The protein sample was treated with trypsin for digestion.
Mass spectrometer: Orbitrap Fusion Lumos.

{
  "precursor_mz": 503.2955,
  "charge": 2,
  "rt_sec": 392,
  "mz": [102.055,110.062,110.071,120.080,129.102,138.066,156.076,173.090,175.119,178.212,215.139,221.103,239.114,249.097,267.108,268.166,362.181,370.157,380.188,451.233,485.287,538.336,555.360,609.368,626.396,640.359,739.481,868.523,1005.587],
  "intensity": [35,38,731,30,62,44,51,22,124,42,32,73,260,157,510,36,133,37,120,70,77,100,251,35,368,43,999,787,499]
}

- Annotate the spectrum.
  [(175.119, "y1 +R"), (555.360, "y5"), (626.396, "y6 +A"), (739.481, "y7 +I"), (868.523, "y8 +E"), (267.108, "b2 +HE"), (380.188, "b3 +I"), (451.233, "b4 +A"), (538.336, "y5-NH3"), (609.368, "y6-NH3"), (249.097, "b2-H2O"), (362.181, "b3-H2O"), (239.114, "a2"), (1005.587, "prec"), (268.166, "internal-PGI"), (102.055, "immonium E"), (110.071, "immonium H")]

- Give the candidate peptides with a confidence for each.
  HEIAPGIIR, probability 0.99

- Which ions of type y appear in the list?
  y1, y5, y6, y7 and y8.